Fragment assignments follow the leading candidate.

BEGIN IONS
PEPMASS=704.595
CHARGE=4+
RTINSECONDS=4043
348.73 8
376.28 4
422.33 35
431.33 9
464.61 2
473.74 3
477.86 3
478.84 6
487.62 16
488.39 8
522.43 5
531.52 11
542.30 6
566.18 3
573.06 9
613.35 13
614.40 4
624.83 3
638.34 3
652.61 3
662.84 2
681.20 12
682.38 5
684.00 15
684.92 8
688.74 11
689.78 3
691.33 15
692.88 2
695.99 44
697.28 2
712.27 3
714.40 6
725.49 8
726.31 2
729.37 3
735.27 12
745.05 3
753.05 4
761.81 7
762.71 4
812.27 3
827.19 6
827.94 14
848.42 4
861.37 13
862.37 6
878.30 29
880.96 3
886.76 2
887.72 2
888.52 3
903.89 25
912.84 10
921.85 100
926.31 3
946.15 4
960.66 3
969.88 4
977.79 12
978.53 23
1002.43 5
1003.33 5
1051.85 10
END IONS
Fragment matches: 566.18 y(4); 681.20 y(5); 812.27 y(6); 926.31 y(7); 684.00 y(11)^2; 761.81 y(12)^2; 878.30 y(14)^2; 921.85 y(15)^2; 977.79 y(16)^2; 1051.85 y(17)^2; 735.27 y(18)^3; 542.30 b(4); 613.35 b(5); 714.40 b(6); 861.37 b(7); 431.33 b(7)^2; 725.49 b(12)^2; 1002.43 b(17)^2; 614.40 b(5) isotope; 682.38 y(5) isotope; 862.37 b(7) isotope
Possible identities: {"[+229.1629]-AAGLATM[+15.9949]ISTMRPDIDNMDEYVR": "99%"}
Bond coverage: 12 of 22; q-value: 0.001; Stretches of unproven order: A1-L4, T10-M11, P13-D16, E20-R23

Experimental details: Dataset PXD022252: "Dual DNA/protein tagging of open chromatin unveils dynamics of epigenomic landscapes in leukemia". This sample is of Homo sapiens origin. Experimental condition: material: nuclear lysate; extract: streptavidin enrichment of biotin-tagged chromatin proteins. The digesting enzyme was trypsin. Fragment spectra were generated by CID and measured on LTQ Orbitrap. MS2 resolution: low (0.5 m/z tolerance).